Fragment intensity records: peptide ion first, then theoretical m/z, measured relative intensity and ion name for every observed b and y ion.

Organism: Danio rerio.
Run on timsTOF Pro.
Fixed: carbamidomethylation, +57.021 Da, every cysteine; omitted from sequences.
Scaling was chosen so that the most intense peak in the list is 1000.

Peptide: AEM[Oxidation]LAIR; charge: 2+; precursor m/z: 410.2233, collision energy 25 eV
201.087, 165 b2
288.203, 190 y2
348.122, 260 b3
359.240, 1000 y3
461.206, 160 b4
472.324, 511 y4
619.360, 165 y5
748.402, 212 y6

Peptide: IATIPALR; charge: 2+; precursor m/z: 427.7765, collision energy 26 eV
286.176, 454 b3
359.240, 294 y3
456.293, 1000 y4
496.313, 219 b5
569.377, 235 y5
670.425, 412 y6
741.462, 286 y7

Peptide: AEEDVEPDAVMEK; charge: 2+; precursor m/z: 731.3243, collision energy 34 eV
276.155, 199 y2
330.130, 343 b3
407.196, 319 y3
445.157, 367 b4
506.264, 151 y4
544.225, 1000 b5
577.301, 464 y5
673.268, 313 b6
692.328, 313 y6
789.381, 729 y7
918.424, 355 y8
956.384, 217 b9
1017.492, 151 y9
1055.453, 108 b10
1132.519, 247 y10
1261.562, 54 y11

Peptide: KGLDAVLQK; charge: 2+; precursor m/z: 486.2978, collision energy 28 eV
275.171, 511 y2
299.208, 98 b3
388.255, 685 y3
414.235, 761 b4
485.272, 478 b5
487.324, 98 y4
558.361, 239 y5
584.340, 554 b6
673.388, 533 y6
697.424, 533 b7
786.472, 804 y7
825.483, 380 b8
843.493, 1000 y8

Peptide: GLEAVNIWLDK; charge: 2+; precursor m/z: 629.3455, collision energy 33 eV
262.140, 628 y2
300.155, 186 b3
371.193, 523 b4
375.224, 791 y3
470.261, 151 b5
561.303, 1000 y4
584.304, 244 b6
674.387, 663 y5
697.388, 105 b7
788.430, 430 y6
887.499, 500 y7
958.536, 442 y8
1087.578, 407 y9

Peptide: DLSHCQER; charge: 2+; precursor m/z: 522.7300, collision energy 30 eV
229.118, 29 b2
304.162, 82 y2
316.150, 10 b3
432.220, 250 y3
453.209, 87 b4
592.251, 1000 y4
613.240, 49 b5
729.310, 477 y5
741.298, 50 b6
816.342, 604 y6
870.341, 31 b7
929.426, 27 y7

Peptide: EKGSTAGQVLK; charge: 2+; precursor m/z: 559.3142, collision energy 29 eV
258.145, 196 b2
315.166, 982 b3
359.265, 732 y3
544.345, 464 y5
615.382, 607 y6
631.305, 411 b7
759.363, 518 b8
803.462, 1000 y8
858.432, 643 b9
860.484, 464 y9

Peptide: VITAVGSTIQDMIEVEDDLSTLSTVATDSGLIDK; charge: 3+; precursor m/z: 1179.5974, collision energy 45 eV
262.140, 581 y2
375.224, 514 y3
385.245, 595 b4
484.313, 1000 b5
488.308, 135 y4
541.334, 514 b6
545.329, 514 y5
628.366, 716 b7
632.361, 284 y6
710.880, 257 y14++
729.414, 243 b8
747.388, 852 y7
754.396, 243 y15++
810.938, 541 y16++
842.498, 459 b9
848.436, 514 y8
919.473, 487 y9
970.557, 500 b10
1018.542, 541 y10
1085.584, 446 b11
1104.542, 176 y21++
1119.589, 122 y11
1206.621, 162 y12
1216.624, 338 b12
1319.705, 243 y13
1329.708, 581 b13
1420.753, 365 y14
1498.729, 243 y28++
1507.785, 176 y15
1557.819, 176 b15

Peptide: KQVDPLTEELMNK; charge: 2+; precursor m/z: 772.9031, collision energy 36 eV
261.156, 238 y2
356.229, 116 b3
392.196, 287 y3
471.256, 1000 b4
505.280, 536 y4
634.323, 138 y5
681.393, 61 b6
763.365, 66 y6
782.441, 215 b7
864.413, 55 y7
911.483, 55 b8
977.497, 50 y8
1040.526, 166 b9
1074.550, 321 y9
1153.610, 238 b10
1189.577, 177 y10
1284.650, 55 b11
1288.645, 50 y11
1416.704, 99 y12

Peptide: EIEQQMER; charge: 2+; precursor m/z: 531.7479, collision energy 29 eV
304.162, 1000 y2
372.177, 495 b3
435.202, 525 y3
563.261, 323 y4
691.319, 727 y5
759.334, 212 b6
820.362, 626 y6
933.446, 323 y7